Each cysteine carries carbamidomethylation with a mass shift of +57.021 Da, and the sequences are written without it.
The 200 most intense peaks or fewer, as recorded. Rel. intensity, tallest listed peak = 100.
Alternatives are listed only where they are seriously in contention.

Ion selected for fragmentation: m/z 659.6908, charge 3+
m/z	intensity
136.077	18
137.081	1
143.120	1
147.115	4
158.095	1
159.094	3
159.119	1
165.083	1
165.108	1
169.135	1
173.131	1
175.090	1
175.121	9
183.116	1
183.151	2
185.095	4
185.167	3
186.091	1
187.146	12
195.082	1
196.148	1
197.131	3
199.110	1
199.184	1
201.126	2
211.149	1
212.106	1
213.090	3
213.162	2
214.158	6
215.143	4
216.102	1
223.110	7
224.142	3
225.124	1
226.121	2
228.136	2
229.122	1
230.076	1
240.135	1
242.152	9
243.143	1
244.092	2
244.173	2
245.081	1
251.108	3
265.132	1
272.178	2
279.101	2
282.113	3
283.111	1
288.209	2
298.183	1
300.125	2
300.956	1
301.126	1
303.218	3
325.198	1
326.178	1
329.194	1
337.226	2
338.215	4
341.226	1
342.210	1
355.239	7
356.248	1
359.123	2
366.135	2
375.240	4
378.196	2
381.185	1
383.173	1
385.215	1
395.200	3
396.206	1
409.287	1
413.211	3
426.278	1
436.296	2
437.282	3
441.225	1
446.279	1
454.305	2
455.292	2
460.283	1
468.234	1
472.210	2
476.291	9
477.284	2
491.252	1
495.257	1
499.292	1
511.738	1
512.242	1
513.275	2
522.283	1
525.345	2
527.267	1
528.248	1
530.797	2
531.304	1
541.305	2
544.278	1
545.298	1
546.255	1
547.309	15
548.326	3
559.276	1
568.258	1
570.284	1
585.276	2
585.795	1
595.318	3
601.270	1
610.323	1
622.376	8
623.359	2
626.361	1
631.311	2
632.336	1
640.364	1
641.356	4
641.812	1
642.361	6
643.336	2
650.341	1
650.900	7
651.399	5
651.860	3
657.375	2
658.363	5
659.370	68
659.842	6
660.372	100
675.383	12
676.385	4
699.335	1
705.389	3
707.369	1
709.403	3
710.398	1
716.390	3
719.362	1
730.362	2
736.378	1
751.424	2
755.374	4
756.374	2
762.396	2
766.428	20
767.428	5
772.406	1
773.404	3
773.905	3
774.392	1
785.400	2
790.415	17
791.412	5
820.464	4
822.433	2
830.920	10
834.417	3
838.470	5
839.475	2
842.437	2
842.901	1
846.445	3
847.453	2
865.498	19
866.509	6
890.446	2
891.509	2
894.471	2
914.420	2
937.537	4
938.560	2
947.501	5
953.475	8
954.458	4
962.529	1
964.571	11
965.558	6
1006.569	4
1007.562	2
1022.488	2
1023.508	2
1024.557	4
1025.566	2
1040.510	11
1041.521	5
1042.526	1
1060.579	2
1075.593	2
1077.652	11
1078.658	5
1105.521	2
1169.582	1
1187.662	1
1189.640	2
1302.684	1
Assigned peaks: y1 +R = 175.121 | y2 +L = 288.209 | y3 +S = 375.240 | y4 +T = 476.291 | y6 +QA = 675.383 | y7 +D = 790.415 | y8 +Y = 953.475 | y9 +S = 1040.510 | y10^2 +V = 570.284 | b2 +DP = 213.090 | b3 +S = 300.125 | b4 +L = 413.211 | b5 +K = 541.305 | b8 +PLS = 838.470 | b9 +V = 937.537 | b10 +S = 1024.557 | b11 +Y = 1187.662 | b12 +D = 1302.684 | y1-NH3 = 158.095 | y6-H2O = 657.375 | y6-H2O^2 = 329.194 | y7-H2O = 772.406 | y8-H2O^2 = 468.234 | y9-H2O = 1022.488 | y14-H2O^2 = 773.905 | b2-H2O = 195.082 | b3-H2O = 282.113 | b4-H2O = 395.200 | b8-H2O = 820.464 | b10-H2O = 1006.569 | b12-NH3^2 = 643.336 | b13-NH3^2 = 707.369 | a2 = 185.095 | a4 = 385.215 | int SYD = 366.135 | int PSLK = 426.278 | imm Y = 136.077 | imm Y+i = 137.081 | b3+i = 301.126 | b4-H2O+i = 396.206 | y6+i = 676.385 | y7+i = 791.412 | b8+i = 839.475 | b10+i = 1025.566 | y9+i = 1041.521 | y9+2i = 1042.526
Assignment: DPSLKPLSVSYDQATSLR [99%]
PTMs: none; Calculated monoisotopic mass: 1976.0215 Da; Error: +14.7 ppm; Matched intensity: 23%; Cleavages seen: 13 of 17; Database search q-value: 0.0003; Protein: Carbonic anhydrase 2 (CA2, P00918); Protein positions: 41-58; Observed mass: 1976.051 Da

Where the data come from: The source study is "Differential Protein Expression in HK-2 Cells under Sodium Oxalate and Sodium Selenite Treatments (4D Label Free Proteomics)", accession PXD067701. Biological source: Homo sapiens. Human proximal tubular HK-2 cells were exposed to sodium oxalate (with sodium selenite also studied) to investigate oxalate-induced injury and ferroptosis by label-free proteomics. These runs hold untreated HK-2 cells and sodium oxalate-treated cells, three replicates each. Sample conditions: strain: HK-2; material: cells. The digestion used trypsin. Instrument = Q Exactive; fragmentation = HCD.